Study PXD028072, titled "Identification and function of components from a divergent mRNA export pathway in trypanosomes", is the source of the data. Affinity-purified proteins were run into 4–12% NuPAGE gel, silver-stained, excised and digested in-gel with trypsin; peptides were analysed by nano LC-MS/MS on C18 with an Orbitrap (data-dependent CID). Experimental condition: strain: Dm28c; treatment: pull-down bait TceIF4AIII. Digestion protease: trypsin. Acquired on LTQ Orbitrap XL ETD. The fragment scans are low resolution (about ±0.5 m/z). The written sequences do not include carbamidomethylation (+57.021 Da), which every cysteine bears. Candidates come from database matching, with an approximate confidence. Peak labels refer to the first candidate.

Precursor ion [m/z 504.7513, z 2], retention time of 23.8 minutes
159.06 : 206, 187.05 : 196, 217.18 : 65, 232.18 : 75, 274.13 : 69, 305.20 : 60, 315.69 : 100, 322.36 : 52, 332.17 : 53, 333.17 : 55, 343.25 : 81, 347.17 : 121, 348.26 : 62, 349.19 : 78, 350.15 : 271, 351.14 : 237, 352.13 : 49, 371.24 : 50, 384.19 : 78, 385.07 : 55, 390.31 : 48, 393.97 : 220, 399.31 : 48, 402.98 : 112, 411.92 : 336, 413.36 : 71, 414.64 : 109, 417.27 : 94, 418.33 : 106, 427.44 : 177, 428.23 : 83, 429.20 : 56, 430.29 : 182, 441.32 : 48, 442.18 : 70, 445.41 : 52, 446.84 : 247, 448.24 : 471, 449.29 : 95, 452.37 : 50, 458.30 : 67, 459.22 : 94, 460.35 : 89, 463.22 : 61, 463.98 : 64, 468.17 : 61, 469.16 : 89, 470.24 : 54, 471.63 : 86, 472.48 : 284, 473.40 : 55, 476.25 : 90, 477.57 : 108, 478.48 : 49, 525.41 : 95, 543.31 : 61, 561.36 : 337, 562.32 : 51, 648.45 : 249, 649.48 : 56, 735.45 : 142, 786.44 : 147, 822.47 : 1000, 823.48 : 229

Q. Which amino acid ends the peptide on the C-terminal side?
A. That is arginine (R).

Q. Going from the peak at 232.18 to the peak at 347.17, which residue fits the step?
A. Gap 114.99: aspartate (D), residue mass 115.03.

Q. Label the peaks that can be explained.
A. 232.18 -> y2 +GR, 347.17 -> y3 +D, 561.36 -> y5 +IT, 648.45 -> y6 +S, 735.45 -> y7 +S, 822.47 -> y8 +S, 411.92 -> y8^2, 187.05 -> b2 +SV, 274.13 -> b3 +S, 343.25 -> b4-18, 333.17 -> a4, 430.29 -> b5-18 or y4-18, 448.24 -> y4 or b5, 562.32 -> y5+i, 649.48 -> y6+i, 823.48 -> y8+i

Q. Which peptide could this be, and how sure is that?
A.
* SVSSSITDGR: firm, 99%

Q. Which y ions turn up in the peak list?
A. y2, y3, y5, y6, y7 and y8.

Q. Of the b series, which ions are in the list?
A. b2 and b3.

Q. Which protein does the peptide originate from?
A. Glycosomal membrane protein (TCDM_14211, V5BEE7), residues 46 to 55.